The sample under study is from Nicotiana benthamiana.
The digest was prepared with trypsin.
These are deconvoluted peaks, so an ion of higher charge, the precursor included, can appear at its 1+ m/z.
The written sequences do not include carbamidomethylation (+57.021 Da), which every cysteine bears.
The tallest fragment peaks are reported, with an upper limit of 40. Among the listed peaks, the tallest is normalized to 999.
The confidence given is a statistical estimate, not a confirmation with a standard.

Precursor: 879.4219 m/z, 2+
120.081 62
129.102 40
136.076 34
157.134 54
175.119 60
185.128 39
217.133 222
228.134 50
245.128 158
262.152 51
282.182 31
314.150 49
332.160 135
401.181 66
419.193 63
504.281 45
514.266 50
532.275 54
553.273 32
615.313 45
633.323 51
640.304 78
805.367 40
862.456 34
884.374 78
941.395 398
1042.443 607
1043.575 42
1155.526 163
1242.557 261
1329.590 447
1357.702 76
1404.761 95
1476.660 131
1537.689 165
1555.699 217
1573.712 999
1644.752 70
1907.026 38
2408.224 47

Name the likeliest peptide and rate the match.
1. LAPFSSLTGDESYQSR - 99%

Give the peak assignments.
120.081 -> imm. F | 136.076 -> imm. Y | 157.134 -> a2 | 175.119 -> y1 | 185.128 -> b2 | 217.133 -> internal PF-CO | 245.128 -> internal PF | 262.152 -> y2 | 282.182 -> b3 | 314.150 -> internal PFS-H2O | 332.160 -> internal PFS | 419.193 -> internal PFSS | 532.275 -> internal PFSSL | 553.273 -> y4 | 633.323 -> internal PFSSLT | 640.304 -> y5 | 884.374 -> y7 | 941.395 -> y8 | 1042.443 -> y9 | 1155.526 -> y10 | 1242.557 -> y11 | 1329.590 -> y12 | 1476.660 -> y13 | 1555.699 -> y14-H2O | 1573.712 -> y14 | 1644.752 -> y15